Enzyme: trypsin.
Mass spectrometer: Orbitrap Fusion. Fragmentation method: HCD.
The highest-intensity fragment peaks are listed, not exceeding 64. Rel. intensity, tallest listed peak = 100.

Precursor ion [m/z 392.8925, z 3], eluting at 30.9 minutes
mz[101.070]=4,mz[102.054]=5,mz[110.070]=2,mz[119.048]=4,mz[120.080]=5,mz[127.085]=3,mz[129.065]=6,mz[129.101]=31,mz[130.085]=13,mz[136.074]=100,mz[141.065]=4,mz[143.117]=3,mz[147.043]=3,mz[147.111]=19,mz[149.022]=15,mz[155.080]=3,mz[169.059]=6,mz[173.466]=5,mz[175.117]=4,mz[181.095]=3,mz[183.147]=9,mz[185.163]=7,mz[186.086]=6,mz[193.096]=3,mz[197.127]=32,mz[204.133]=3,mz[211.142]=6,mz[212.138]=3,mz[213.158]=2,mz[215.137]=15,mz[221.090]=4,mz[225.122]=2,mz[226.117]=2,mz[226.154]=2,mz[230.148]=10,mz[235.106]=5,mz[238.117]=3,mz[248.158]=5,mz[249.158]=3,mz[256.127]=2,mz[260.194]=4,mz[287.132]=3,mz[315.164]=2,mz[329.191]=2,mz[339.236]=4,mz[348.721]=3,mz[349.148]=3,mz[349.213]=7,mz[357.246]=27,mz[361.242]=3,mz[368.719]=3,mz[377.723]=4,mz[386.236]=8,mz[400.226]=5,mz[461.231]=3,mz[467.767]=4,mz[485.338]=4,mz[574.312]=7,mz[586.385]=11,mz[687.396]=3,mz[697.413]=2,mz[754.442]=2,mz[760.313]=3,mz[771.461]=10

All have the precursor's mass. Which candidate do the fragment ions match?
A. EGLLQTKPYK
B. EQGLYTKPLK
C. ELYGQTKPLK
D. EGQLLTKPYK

Answer: C
b and y ions matched in the spectrum: 1 for A, 5 for B, 8 for C and 1 for D.

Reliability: 0.99
Annotation:
* 136.07 = Imm-Y
* 129.10 = y1-H2O
* 357.25 = y3
* 147.11 = y1
* 215.14 = a2
* 130.09 = y1-NH3
* 586.39 = y5
* 771.46 = y7
* 230.15 = internal TK
* 183.15 = internal PL-CO
* 386.24 = y7 2+
* 349.21 = y6-NH3 2+
* 186.09 = internal GQ
* 211.14 = internal PL
* 102.05 = a1
* 339.24 = y3-H2O
* 485.34 = y4
* 467.77 = y8 2+
* 260.19 = y2
* 377.72 = y7-NH3 2+
* 221.09 = internal YG
* 101.07 = Imm-Q
* 212.14 = internal TK-H2O
* 287.13 = internal GQT
* 348.72 = y6-H2O 2+
* 193.10 = internal YG-CO
* 349.15 = internal YGQ
* 754.44 = y7-NH3
* 697.41 = y6-NH3
* 225.12 = b2-H2O
* 226.15 = internal KP